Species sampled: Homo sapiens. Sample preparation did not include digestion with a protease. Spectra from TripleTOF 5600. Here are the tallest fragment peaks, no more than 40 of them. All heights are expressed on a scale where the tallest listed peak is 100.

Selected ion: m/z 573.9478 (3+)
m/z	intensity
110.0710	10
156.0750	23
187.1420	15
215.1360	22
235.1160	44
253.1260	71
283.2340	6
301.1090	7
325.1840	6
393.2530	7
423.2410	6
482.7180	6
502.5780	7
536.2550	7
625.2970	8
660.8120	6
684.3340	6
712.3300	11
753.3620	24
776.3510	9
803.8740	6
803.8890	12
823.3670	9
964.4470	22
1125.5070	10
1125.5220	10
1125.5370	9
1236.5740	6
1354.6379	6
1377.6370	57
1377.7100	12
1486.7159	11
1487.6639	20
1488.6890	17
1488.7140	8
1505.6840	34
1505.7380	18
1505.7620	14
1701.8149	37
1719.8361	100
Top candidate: LTQGDQLSTHTDGIPH
ID confidence: very strong, 99%
Runners-up: -
Molecular formula: C72H114N22O27 | Theoretical neutral mass: 1718.8224 Da | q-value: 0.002 | Observed mass: 1718.822 Da
Explained peaks:
- parent, 1719.84
- y2, 253.13
- y13, 1377.64
- y2-18, 235.12
- y14, 1505.68
- y14^2, 753.36
- y1, 156.08
- y9, 964.45
- b2, 215.14
- y14-18, 1487.66
- y14-17, 1488.69
- a2, 187.14
- immonium H, 110.07
- y7, 776.35
- b6-18, 625.30
- int(QGD), 301.11
- y15^3, 536.26
- b13, 1354.64
- y12^2, 660.81
- b3-18, 325.18
- y9^2, 482.72
- y4, 423.24
- y15^2, 803.87